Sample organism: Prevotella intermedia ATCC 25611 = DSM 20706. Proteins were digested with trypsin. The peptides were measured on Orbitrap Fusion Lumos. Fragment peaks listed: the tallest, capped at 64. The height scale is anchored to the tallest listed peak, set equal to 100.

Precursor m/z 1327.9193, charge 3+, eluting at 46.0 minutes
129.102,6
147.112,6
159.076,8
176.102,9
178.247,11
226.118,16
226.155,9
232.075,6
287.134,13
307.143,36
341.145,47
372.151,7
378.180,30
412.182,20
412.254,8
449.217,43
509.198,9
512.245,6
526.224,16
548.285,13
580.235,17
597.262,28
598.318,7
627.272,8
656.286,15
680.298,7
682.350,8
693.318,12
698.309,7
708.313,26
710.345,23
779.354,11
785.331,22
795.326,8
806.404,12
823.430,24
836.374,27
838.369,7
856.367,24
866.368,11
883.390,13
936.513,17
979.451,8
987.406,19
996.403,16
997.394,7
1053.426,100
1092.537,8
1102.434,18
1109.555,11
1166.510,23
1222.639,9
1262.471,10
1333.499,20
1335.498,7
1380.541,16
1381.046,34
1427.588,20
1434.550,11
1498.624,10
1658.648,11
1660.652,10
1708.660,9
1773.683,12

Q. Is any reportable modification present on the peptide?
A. Yes - carbamidomethylation on C23, carbamidomethylation on C26, carbamidomethylation on C29, carbamidomethylation on C32 and carbamidomethylation on C36.

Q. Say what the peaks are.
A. {"129.102": "y1-18", "147.112": "y1", "159.076": "b2", "226.118": "internal-QP", "226.155": "internal-PK", "232.075": "internal-C[Carbamidomethyl]A", "287.134": "b3", "307.143": "y2", "341.145": "internal-PQD", "372.151": "internal-DANA", "378.180": "y3", "412.182": "internal-PQDA", "412.254": "internal-NAIL", "449.217": "y4", "512.245": "b5", "526.224": "internal-PQDAN", "548.285": "y5", "597.262": "internal-PQDANA", "627.272": "b6", "656.286": "internal-PKEDAD", "680.298": "b7-18", "698.309": "b7", "708.313": "y6", "779.354": "y7", "795.326": "b8-17", "836.374": "y8", "866.368": "b9-17", "883.390": "b9", "979.451": "b10-17", "996.403": "y9", "1053.426": "y10", "1092.537": "b11-17", "1109.555": "b11", "1166.510": "y11", "1222.639": "b12", "1380.541": "y25^2", "1381.046": "y25^2 isotope", "1427.588": "y13", "1498.624": "y14", "1658.648": "y15", "1773.683": "y16"}

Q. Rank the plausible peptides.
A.
  TGQPQDANAILIPKEDADEAMDC[Carbamidomethyl]ATC[Carbamidomethyl]IGC[Carbamidomethyl]GAC[Carbamidomethyl]VAAC[Carbamidomethyl]K, 0.90

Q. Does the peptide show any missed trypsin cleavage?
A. 1, located after K14.